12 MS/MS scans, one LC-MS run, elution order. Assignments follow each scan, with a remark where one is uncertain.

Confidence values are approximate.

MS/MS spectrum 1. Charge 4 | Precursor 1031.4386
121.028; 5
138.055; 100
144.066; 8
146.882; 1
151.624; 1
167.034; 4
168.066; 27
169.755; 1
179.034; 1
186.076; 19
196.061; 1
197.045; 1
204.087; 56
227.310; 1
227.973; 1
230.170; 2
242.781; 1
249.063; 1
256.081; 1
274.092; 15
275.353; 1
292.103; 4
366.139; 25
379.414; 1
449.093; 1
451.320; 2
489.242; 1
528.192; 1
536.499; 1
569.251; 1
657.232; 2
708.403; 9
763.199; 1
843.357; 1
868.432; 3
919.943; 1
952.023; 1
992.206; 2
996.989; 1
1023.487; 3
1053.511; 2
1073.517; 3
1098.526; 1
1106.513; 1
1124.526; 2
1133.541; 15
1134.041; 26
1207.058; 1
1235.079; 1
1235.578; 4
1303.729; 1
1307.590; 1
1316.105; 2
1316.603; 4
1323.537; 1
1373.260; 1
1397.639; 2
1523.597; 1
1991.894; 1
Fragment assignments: y1 +K[TMTpro] 451.32, y3 +PC[Carbamidomethyl] 708.40, y4 +C[Carbamidomethyl] 868.43, y6 +GQ 1053.51, oxonium HexNAc fragment 138.06, oxonium HexNAc fragment 144.07, oxonium HexNAc-2H2O 168.07, oxonium HexNAc-H2O 186.08, oxonium HexNAc 204.09, oxonium NeuAc-H2O 274.09, oxonium NeuAc 292.10, oxonium HexHexNAc 366.14, oxonium Hex2HexNAc 528.19, oxonium HexHexNAcNeuAc 657.23, Y1^2 1133.54, Y2^2 1235.08, Y3^2 1316.11, Y1^2 iso1 1134.04, Y2^2 iso1 1235.58, Y3^2 iso1 1316.60
ID: [TMTpro]-TC[Carbamidomethyl]NQTTGQC[Carbamidomethyl]PC[Carbamidomethyl]K[TMTpro] plus an N-glycan near 2060 Da; its composition is open
Conf.: probable, 90%
Also possible: none close

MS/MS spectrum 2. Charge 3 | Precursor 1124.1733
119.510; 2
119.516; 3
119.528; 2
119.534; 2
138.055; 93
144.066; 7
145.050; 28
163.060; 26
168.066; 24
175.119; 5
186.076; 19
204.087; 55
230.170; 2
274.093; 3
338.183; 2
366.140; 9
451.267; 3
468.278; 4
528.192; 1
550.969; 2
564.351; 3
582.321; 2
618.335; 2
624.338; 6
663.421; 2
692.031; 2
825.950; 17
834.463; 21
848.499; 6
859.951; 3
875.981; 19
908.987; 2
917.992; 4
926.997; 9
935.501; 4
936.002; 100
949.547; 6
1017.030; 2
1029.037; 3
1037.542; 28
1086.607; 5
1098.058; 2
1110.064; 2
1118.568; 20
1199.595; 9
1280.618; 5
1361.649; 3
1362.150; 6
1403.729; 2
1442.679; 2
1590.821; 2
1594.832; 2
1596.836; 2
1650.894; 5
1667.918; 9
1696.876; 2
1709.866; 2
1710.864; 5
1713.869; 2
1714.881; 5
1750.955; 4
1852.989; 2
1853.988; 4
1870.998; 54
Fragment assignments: y1 +R 175.12, y2 +Y 338.18, y3 +I 451.27, y4 +I 564.35, y5 +V 663.42, y7 +GQ 848.50, y8 +T 949.55, y9 +H 1086.61, b1 +[TMTpro]-Y 468.28, b2 +N 582.32, oxonium HexNAc fragment 138.06, oxonium HexNAc fragment 144.07, oxonium HexNAc-2H2O 168.07, oxonium HexNAc-H2O 186.08, oxonium HexNAc 204.09, oxonium HexHexNAc 366.14, oxonium Hex2HexNAc 528.19, Y1^3 624.34, Y2^3 692.03, Y0^2 834.46, Y1^2 936.00, Y2^2 1037.54, Y3^2 1118.57, Y4^2 1199.60, Y5^2 1280.62, Y0 1667.92, Y1 1871.00
ID: [TMTpro]-YN[Glycan:HexNAc2Hex8]HTGQVIIYR
Conf.: probable, 90%
Also possible: none close
Elemental formula: C134[13C]7H225N21[15N]2O70
Protein match: Integrin alpha-1 (ITGA1, P56199)
Position in protein: 459-469

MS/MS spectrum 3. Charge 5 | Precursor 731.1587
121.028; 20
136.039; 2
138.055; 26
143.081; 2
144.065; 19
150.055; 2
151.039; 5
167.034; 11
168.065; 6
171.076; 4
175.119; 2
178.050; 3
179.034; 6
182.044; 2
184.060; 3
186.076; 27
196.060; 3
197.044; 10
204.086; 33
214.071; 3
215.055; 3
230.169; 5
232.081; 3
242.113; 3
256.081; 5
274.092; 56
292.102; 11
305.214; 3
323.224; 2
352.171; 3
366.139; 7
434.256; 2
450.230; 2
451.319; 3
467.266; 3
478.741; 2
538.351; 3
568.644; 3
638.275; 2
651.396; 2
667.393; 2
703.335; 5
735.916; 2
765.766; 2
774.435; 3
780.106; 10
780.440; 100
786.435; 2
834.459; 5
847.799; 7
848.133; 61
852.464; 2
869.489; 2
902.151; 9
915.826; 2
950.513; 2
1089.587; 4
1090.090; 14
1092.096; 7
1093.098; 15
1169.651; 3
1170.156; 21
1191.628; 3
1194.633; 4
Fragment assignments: y1 +K[TMTpro] 451.32, y2 +S 538.35, y3 +E 667.39, y5 +TT 869.49, y6^2 +K[TMTpro] 651.40, b1 +[TMTpro]-E 434.26, b8^2 735.92, b9^2 +T 786.44, y5-NH3 852.46, oxonium HexNAc fragment 138.06, oxonium HexNAc fragment 144.07, oxonium HexNAc-2H2O 168.07, oxonium HexNAc-H2O 186.08, oxonium HexNAc 204.09, oxonium NeuAc-H2O 274.09, oxonium NeuAc 292.10, oxonium HexHexNAc 366.14, Y0^3 780.44, Y1^3 848.13, Y0^2 1170.16, whole tag 305.21
ID: [TMTpro]-ETATTTEK[TMTpro]TTESK[TMTpro] with O-linked sugar of composition HexNAc2Hex2NeuAc2 (+1312.455 Da) (unlocalised)
Conf.: probable, 90%
Also possible: none close

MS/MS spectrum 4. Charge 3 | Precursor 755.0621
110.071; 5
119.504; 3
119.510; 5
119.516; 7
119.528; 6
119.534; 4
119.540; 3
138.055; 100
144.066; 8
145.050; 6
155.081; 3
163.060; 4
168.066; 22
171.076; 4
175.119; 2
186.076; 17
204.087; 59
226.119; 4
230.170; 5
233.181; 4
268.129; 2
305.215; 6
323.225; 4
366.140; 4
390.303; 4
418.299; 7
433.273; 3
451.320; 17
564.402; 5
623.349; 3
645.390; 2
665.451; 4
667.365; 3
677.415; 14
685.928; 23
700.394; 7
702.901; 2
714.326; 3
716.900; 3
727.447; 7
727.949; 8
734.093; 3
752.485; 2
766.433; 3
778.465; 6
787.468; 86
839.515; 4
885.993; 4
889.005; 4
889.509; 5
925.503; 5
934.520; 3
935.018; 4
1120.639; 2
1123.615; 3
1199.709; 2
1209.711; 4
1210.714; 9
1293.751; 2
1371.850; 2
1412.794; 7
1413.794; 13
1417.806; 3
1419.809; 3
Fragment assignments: y1 +K[TMTpro] 451.32, y2 +I 564.40, y3 +T 665.45, y4 +S 752.49, y5 +S 839.52, b1 +[TMTpro]-L 418.30, a1 390.30, oxonium HexNAc fragment 138.06, oxonium HexNAc fragment 144.07, oxonium HexNAc-2H2O 168.07, oxonium HexNAc-H2O 186.08, oxonium HexNAc 204.09, oxonium HexHexNAc 366.14, Y0^2 685.93, Y1^2 787.47, Y2^2 889.01, whole tag 305.22, Y2^2 iso1 889.51
ID: [TMTpro]-LN[Glycan:HexNAc2Hex3]SSTIK[TMTpro]
Conf.: probable, 90%
Also possible: none close
Elemental formula: C82[13C]14H165N13[15N]4O43
Protein match: Lysosome-associated membrane glycoprotein 2 (LAMP2, P13473)
Position in protein: 274-280

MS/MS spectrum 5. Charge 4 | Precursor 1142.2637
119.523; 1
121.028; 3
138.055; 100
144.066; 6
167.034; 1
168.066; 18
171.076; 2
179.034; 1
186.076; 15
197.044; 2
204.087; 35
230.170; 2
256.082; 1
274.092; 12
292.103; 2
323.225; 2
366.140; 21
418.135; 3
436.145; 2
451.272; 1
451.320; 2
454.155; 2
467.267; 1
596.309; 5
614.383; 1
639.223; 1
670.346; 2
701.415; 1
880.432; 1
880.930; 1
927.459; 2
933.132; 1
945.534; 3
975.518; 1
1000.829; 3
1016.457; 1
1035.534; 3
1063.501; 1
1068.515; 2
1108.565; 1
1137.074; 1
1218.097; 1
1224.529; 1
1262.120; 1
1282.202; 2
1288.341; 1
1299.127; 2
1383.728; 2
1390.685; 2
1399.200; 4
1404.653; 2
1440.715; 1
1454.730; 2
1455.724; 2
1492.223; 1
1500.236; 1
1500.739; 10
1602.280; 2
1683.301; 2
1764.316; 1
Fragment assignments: y1 +K[TMTpro] 451.32, y2 +Y 614.38, y3 +S 701.42, b5 945.53, oxonium HexNAc fragment 138.06, oxonium HexNAc fragment 144.07, oxonium HexNAc-2H2O 168.07, oxonium HexNAc-H2O 186.08, oxonium HexNAc 204.09, oxonium HexHexNAc 366.14, Y0^3 933.13, Y1^3 1000.83, Y2^3 1068.52, Y0^2 1399.20, Y1^2 1500.74, Y2^2 1602.28, Y3^2 1683.30, Y4^2 1764.32
ID: [TMTpro]-LRNPC[Carbamidomethyl]TSEQNC[Carbamidomethyl]TSPFSYK[TMTpro] carrying about 1769 Da of N-glycan of unsettled composition
Conf.: probable, 90%
Also possible: none close

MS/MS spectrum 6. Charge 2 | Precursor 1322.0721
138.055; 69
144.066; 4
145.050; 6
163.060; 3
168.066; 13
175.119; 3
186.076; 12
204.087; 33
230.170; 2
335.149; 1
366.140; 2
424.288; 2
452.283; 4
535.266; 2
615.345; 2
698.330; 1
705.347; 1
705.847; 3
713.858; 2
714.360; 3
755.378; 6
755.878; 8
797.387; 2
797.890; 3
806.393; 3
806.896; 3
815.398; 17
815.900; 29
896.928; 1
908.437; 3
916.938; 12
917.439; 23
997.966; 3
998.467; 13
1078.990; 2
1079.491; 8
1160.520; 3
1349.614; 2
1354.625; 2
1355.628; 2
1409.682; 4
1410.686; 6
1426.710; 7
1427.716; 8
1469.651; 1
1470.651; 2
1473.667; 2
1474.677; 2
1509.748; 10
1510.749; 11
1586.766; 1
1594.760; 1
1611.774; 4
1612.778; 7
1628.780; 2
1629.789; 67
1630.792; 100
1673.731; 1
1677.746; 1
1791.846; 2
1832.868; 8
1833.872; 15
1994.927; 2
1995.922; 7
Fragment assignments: y1 +R 175.12, y2 +C[Carbamidomethyl] 335.15, y4 +TV 535.27, y5 +Y 698.33, b1 +[TMTpro]-F 452.28, b2 +Y 615.35, a1 424.29, oxonium HexNAc fragment 138.06, oxonium HexNAc fragment 144.07, oxonium HexNAc-2H2O 168.07, oxonium HexNAc-H2O 186.08, oxonium HexNAc 204.09, oxonium HexHexNAc 366.14, Y0^2 713.86, Y1^2 815.40, Y2^2 916.94, Y3^2 997.97, Y4^2 1078.99, Y0 1426.71, Y1 1629.79, Y2 1832.87, Y3 1994.93, Y0^2 iso1 714.36, Y1^2 iso1 815.90, Y2^2 iso1 917.44, Y0 iso1 1427.72, Y1 iso1 1630.79, Y2 iso1 1833.87
ID: [TMTpro]-FYN[Glycan:HexNAc2Hex5]YTVC[Carbamidomethyl]R
Conf.: probable, 90%
Also possible: none close
Elemental formula: C105[13C]7H172N16[15N]2O52S
Protein match: Extracellular sulfatase Sulf-1 (SULF1, Q8IWU6)
Position in protein: 168-175

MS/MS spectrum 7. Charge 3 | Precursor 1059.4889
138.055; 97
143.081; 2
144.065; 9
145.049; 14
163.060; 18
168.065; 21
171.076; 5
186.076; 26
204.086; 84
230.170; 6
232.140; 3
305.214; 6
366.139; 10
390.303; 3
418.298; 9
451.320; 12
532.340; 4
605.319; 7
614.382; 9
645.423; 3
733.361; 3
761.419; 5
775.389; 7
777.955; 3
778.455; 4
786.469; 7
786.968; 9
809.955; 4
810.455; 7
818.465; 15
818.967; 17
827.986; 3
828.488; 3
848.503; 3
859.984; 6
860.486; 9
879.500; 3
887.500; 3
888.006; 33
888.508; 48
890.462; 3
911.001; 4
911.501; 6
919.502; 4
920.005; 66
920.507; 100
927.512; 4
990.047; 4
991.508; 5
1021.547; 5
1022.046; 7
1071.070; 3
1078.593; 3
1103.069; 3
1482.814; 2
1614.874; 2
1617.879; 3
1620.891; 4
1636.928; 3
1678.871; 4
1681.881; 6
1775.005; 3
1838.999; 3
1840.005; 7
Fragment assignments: y1 +K[TMTpro] 451.32, y2 +Y 614.38, y3 +M[Oxidation] 761.42, y4 +E 890.46, y5 +T 991.51, b1 +[TMTpro]-I 418.30, b2 +N 532.34, b3 +I 645.42, y5-CH4SO 927.51, a1 390.30, oxonium HexNAc fragment 138.06, oxonium HexNAc fragment 144.07, oxonium HexNAc-2H2O 168.07, oxonium HexNAc-H2O 186.08, oxonium HexNAc 204.09, oxonium HexHexNAc 366.14, Y0^2 818.47, Y1^2 920.01, Y2^2 1021.55, Y1 1839.00, whole tag 305.21, Y0^2 iso1 818.97, Y1^2 iso1 920.51, Y2^2 iso1 1022.05
ID: [TMTpro]-IN[Glycan:HexNAc2Hex7]ITEM[Oxidation]YK[TMTpro]
Conf.: probable, 90%
Also possible: none close
Elemental formula: C119[13C]14H220N14[15N]4O66S
Protein match: Thrombospondin type-1 domain-containing protein 4 (THSD4, Q6ZMP0)
Position in protein: 440-447

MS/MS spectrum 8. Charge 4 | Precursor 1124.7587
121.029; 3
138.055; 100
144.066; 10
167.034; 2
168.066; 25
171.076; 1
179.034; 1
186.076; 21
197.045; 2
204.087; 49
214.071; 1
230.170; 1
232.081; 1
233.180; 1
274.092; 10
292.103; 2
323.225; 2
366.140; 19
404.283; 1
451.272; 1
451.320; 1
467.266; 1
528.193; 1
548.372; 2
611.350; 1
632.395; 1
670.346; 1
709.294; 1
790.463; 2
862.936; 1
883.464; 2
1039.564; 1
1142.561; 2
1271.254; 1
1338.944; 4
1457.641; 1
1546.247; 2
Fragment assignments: -
ID: none found

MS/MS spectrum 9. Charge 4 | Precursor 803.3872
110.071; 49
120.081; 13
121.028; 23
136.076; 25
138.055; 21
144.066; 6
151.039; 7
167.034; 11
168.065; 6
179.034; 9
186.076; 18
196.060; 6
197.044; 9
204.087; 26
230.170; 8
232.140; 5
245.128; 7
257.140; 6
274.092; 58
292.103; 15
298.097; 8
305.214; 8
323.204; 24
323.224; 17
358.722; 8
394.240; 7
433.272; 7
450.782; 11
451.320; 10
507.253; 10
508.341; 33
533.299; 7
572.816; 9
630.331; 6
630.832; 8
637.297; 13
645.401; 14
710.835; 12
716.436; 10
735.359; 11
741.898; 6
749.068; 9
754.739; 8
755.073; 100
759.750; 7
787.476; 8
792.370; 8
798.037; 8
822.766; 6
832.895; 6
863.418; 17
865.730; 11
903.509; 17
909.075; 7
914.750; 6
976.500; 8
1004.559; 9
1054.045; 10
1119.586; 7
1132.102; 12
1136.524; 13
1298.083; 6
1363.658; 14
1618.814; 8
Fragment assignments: y1 +K[TMTpro] 451.32, y2 +G 508.34, y3 +H 645.40, y3^2 323.20, y4 +A 716.44, y4^2 358.72, y5 +A 787.48, y5^2 394.24, y6^2 +I 450.78, y8^2 +ED 572.82, y9^2 +D 630.33, b1 +[TMTpro]-Q 433.27, b5 903.51, b6 +T 1004.56, b7 +D 1119.59, b9 +ED 1363.66, b12 +IAA 1618.81, oxonium HexNAc fragment 138.06, oxonium HexNAc fragment 144.07, oxonium HexNAc-2H2O 168.07, oxonium HexNAc-H2O 186.08, oxonium HexNAc 204.09, oxonium NeuAc-H2O 274.09, oxonium NeuAc 292.10, Y0^3 755.07, Y1^3 822.77, Y0^2 1132.10, imm H 110.07, whole tag 305.21, y9^2 iso1 630.83
ID: [TMTpro]-QLEEVT[Glycan:O-HexNAc1Hex1NeuAc2]DEDIAAHGK[TMTpro]
Conf.: probable, 90%
Also possible: none close
Elemental formula: C121[13C]14H218N24[15N]4O60
Protein match: Versican core protein (VCAN, P13611)
Position in protein: 864-878

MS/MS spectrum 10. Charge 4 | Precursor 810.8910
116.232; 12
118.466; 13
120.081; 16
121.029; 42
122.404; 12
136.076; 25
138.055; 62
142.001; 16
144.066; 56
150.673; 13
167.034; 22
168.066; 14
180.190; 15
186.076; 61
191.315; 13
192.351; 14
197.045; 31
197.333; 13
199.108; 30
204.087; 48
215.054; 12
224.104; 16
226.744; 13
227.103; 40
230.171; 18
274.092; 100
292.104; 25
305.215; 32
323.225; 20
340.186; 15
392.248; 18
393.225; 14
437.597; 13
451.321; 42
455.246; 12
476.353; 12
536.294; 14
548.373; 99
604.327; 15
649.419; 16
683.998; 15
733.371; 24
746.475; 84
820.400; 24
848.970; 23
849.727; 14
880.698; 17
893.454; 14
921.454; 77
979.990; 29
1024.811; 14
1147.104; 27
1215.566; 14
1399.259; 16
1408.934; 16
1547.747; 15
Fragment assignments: y1 +K[TMTpro] 451.32, y2 +P 548.37, y3 +T 649.42, y4 +P 746.48, b1 +[TMTpro]-S 392.25, b3 +PD 604.33, b4 +E 733.37, b5 +S 820.40, b6 +T 921.45, b12 1547.75, a6 893.45, oxonium HexNAc fragment 138.06, oxonium HexNAc fragment 144.07, oxonium HexNAc-2H2O 168.07, oxonium HexNAc-H2O 186.08, oxonium HexNAc 204.09, oxonium NeuAc-H2O 274.09, oxonium NeuAc 292.10, Y0^2 1147.10, internal-TP 199.11, internal-PE 227.10, internal-PEL 340.19, whole tag 305.22
ID: [TMTpro]-SPDESTPELSAEPTPK[TMTpro] with O-linked sugar of composition HexNAc1Hex1NeuAc2 (+947.323 Da) (unlocalised)
Conf.: probable, 90%
Also possible: none close

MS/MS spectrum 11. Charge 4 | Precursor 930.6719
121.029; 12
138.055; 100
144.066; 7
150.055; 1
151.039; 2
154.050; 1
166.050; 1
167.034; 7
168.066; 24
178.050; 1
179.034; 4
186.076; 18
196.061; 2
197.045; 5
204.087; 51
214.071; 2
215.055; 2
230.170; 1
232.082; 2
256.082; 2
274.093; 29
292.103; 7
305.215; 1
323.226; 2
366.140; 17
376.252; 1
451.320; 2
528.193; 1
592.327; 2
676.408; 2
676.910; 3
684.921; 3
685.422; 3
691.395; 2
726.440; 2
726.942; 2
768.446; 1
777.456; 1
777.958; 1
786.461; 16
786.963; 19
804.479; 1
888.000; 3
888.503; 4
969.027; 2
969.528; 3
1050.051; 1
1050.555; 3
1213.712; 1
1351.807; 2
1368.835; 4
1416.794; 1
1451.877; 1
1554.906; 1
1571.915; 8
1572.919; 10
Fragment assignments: y1 +K[TMTpro] 451.32, b1 +[TMTpro]-A 376.25, b3 +TD 592.33, b4 +V 691.40, b5 +L 804.48, b5-H2O 786.46, oxonium HexNAc fragment 138.06, oxonium HexNAc fragment 144.07, oxonium HexNAc-2H2O 168.07, oxonium HexNAc-H2O 186.08, oxonium HexNAc 204.09, oxonium NeuAc-H2O 274.09, oxonium NeuAc 292.10, oxonium HexHexNAc 366.14, oxonium Hex2HexNAc 528.19, Y0^2 684.92, Y2^2 888.00, Y3^2 969.03, Y4^2 1050.05, Y0 1368.84, Y1 1571.92, whole tag 305.22, Y0^2 iso1 685.42, Y2^2 iso1 888.50, Y3^2 iso1 969.53, Y4^2 iso1 1050.56, Y1 iso1 1572.92
ID: [TMTpro]-ATDVLNK[TMTpro] with an N-glycan of about 2351 Da, composition not settled
Conf.: probable, 90%
Also possible: none close

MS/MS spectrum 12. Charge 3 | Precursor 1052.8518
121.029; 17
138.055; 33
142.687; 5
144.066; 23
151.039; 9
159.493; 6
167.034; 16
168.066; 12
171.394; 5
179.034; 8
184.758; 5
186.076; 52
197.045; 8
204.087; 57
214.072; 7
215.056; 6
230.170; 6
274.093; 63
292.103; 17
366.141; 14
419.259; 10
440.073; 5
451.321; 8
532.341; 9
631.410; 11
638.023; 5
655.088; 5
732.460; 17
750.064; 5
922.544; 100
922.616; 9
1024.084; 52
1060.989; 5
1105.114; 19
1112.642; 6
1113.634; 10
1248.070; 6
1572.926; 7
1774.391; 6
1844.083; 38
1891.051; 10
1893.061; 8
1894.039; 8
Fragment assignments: -
ID: unknown

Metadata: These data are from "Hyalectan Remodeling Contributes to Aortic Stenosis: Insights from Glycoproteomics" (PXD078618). Organism(s): Homo sapiens. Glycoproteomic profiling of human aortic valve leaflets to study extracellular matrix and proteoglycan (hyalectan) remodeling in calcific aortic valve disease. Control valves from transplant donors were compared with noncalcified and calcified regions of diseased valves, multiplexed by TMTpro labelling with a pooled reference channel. Experimental condition: material: aortic valve leaflet; extract: guanidine HCl extract, glycopeptide enriched (HILIC-Z); multiplexed groups: control valve, noncalcified and calcified regions of diseased valve, pooled reference. Enzyme: trypsin. Recorded with HCD fragmentation (instrument: Orbitrap Ascend).